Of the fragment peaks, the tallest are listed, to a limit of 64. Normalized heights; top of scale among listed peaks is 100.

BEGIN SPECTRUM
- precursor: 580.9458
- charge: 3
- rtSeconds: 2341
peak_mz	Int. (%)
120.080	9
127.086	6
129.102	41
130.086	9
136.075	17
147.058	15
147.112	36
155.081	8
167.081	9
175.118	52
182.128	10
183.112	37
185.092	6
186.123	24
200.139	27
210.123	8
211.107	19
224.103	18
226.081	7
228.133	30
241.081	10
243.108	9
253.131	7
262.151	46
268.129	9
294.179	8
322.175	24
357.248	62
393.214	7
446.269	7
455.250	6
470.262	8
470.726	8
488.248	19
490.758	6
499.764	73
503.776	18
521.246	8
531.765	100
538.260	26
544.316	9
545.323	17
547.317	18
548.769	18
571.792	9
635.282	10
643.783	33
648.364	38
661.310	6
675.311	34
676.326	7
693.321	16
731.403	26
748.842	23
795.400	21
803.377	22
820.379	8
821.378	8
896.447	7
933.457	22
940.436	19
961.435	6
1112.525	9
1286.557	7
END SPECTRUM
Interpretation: LNQVC[+71.0371]ATHQHFESR
Probability: 75%
Other possibilities: something else - 25%
Measured neutral mass: 1739.816 Da
Assignments: y1 175.118 | y2 262.151 | y4 538.260 | y6 803.377 | y7 940.436 | y7++ 470.726 | y8++ 521.246 | y9 1112.525 | y10 1286.557 | y10++ 643.783 | y11++ 693.321 | b2 228.133 | y12-NH3++ 748.842 | b2-H2O 210.123 | b2-NH3 211.107 | a2 200.139 | imm F 120.080

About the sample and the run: Material from Mus musculus was analysed. Experimental condition: strain: Pkd1 flox/flox; Pax8rtTA; TetOCre; material: primary kidney cell culture; extract: anti-Anks3 immunoprecipitate, 75 kDa gel band. Protein digestion was performed with trypsin. The mass spectrometer was Q Exactive Plus.